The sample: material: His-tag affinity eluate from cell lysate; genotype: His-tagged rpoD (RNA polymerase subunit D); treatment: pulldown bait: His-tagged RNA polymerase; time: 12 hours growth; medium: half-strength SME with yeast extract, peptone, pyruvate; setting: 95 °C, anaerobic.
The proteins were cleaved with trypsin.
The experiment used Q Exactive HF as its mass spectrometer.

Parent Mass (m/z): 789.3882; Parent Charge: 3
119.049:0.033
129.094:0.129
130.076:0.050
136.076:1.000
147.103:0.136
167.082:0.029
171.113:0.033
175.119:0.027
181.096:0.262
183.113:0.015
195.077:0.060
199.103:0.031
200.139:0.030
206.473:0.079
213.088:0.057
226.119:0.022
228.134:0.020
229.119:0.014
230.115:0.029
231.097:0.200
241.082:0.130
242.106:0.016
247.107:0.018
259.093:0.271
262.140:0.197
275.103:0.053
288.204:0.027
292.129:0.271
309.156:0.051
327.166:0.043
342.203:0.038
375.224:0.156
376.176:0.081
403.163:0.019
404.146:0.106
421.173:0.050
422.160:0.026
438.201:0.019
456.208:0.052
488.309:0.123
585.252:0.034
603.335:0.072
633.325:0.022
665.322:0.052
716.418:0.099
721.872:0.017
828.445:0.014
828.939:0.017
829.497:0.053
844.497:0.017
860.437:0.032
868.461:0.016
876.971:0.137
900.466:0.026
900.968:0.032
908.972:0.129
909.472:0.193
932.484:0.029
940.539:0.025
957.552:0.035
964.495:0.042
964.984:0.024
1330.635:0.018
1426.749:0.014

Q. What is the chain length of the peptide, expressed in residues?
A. It has 19 residues.

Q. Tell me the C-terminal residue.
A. That is lysine (K).

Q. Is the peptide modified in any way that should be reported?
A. Yes, it is modified: oxidation on M10.

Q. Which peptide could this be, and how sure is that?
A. EEYQPTQEEM[Oxidation]KQILDILDK, probability 99%

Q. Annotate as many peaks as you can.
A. 136.076 is imm. Y, 226.119 is int QP, 229.119 is int LD, 230.115 is int TQ, 231.097 is a_2, 241.082 is b_2-H2O, 259.093 is b_2, 262.140 is y_2, 292.129 is int YQ, 309.156 is int QPT-H2O, 327.166 is int QPT, 342.203 is int ILD, 375.224 is y_3, 403.163 is int EYQ-H2O, 404.146 is b_3-H2O, 421.173 is int EYQ, 422.160 is b_3, 456.208 is int PTQE, 488.309 is y_4, 585.252 is int PTQEE, 603.335 is y_5, 716.418 is y_6, 829.497 is y_7, 876.971 is y_15-CH4SO 2+, 900.466 is y_15-NH3 2+, 900.968 is y_15-NH3 2+ M+1, 908.972 is y_15 2+, 909.472 is y_15 2+ M+1, 940.539 is y_8-NH3, 964.495 is y_16-NH3 2+